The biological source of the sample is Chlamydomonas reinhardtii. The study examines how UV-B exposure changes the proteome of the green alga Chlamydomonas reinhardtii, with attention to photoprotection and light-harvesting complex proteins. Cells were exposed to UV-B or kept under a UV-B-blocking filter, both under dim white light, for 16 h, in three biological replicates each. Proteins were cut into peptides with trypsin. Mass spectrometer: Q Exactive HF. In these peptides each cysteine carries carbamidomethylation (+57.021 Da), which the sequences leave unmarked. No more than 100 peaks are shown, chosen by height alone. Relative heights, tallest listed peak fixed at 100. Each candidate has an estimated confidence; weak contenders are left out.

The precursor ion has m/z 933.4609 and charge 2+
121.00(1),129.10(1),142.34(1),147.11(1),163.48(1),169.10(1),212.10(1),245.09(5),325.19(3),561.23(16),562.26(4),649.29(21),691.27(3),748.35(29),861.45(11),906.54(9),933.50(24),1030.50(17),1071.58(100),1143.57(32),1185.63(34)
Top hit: FSPM[+15.9949]TTNPIIVSGGWDK (90%)
Elemental formula: C84H128N20O26S | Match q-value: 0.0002 | Observed mass: 1864.907 Da | Residues whose order the peaks leave open: F1-T6, P8-I9, G13-D16
Fragment annotation:
- 129.10: y1-H2O
- 147.11: y1
- 212.10: int. NP
- 245.09: int. PM[+15.9949]
- 325.19: int. NPI
- 561.23: int. PM[+15.9949]TTN
- 562.26: y5
- 649.29: y6
- 748.35: y7
- 861.45: y8
- 1071.58: y10
- 1185.63: y11